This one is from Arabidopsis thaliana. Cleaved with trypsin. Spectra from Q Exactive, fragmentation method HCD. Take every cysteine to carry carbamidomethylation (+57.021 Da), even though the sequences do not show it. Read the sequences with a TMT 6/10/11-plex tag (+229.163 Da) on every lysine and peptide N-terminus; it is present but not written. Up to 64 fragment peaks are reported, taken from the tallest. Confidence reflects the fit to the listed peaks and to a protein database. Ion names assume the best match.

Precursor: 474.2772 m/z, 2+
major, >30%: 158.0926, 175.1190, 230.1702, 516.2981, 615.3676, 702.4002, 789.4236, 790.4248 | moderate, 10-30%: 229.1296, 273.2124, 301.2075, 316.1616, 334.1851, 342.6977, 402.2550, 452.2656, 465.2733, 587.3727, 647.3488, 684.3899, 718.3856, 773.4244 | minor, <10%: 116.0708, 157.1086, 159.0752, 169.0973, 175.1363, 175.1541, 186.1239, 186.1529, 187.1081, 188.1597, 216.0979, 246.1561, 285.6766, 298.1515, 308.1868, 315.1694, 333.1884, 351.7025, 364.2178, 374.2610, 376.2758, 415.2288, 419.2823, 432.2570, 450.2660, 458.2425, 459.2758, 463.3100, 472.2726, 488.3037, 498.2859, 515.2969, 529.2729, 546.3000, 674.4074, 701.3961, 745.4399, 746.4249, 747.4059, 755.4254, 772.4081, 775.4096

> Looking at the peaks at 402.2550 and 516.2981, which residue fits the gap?
The match is asparagine (N): gap 114.0431, residue mass 114.0429.

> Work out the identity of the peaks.
ion	m/z
y1 +R	175.12
y2 +A	246.16
y3 +S	333.19
y4 +V	432.26
y5 +N	546.30
y6 +T	647.35
b1 +A	301.21
b2 +T	402.26
b3 +N	516.30
b4 +V	615.37
b5 +S	702.40
y1-H2O	157.11
y1-NH3	158.09
y2-NH3	229.13
y3-NH3	316.16
y4-NH3	415.23
y5-NH3	529.27
y6-H2O 2+	315.17
b3-H2O	498.29
b5-H2O	684.39
b6-H2O	755.43
a1	273.21
a2	374.26
a3	488.30
a4	587.37
a5	674.41
p-H2O 2+	465.27
int. SA	159.08
int. VS-H2O	169.10
int. VS	187.11
int. TN	216.10
tag ion	230.17

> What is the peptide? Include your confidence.
ATNVSAR - very high

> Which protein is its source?
5-methyltetrahydropteroyltriglutamate--homocysteine methyltransferase 1 (MS1, O50008), residues 413 to 419 (other genes whose proteins hold it: 1).

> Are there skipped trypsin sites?
No site was missed.

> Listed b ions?
b1, b2, b3, b4 and b5.

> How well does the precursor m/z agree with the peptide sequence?
The calculated m/z is 474.2772, so the error is 0.0 ppm.